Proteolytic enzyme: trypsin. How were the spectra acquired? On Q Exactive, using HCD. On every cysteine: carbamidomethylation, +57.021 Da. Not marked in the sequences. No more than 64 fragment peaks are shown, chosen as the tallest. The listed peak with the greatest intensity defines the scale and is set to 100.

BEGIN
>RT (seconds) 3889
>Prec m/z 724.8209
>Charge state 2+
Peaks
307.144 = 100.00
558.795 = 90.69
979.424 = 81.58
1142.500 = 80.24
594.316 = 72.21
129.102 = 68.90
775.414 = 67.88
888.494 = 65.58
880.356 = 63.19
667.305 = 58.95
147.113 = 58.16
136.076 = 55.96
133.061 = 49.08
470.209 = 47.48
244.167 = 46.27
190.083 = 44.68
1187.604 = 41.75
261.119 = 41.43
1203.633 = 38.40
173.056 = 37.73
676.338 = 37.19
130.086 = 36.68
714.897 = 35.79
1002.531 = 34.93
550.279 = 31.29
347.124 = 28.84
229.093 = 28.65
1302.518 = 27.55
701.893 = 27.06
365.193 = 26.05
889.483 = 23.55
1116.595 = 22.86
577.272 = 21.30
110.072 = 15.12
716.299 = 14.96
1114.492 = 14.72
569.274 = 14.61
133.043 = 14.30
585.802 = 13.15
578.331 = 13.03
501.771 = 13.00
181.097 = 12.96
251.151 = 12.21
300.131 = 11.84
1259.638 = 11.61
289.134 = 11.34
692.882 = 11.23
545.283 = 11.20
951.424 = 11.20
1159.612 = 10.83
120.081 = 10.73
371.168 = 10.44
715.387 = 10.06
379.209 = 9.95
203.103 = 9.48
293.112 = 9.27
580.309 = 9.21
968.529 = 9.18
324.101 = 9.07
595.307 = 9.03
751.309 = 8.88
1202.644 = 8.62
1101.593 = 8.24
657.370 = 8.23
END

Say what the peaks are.
147.113 is y(1), 307.144 is y(2), 470.209 is y(3), 569.274 is y(4), 667.305 is y(10)²⁺, 751.309 is b(6), 880.356 is b(7), 979.424 is b(8), 1142.500 is b(9), 1302.518 is b(10), 129.102 is y(1)-H2O, 130.086 is y(1)-NH3, 289.134 is y(2)-H2O, 1114.492 is a(9), 716.299 is precursor-NH3²⁺, 120.081 is Imm-F, 133.043 is Imm-C(cam), 136.076 is Imm-Y

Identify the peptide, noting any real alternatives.
DRCFATQ(deam)VYCK
Assignment confidence: very high, 98%

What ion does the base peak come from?
m/z 307.144 represents y(2), namely the last 2 residues (CK), charge 1+.

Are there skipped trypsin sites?
The missed-cleavage count is 1, with no cut after R2.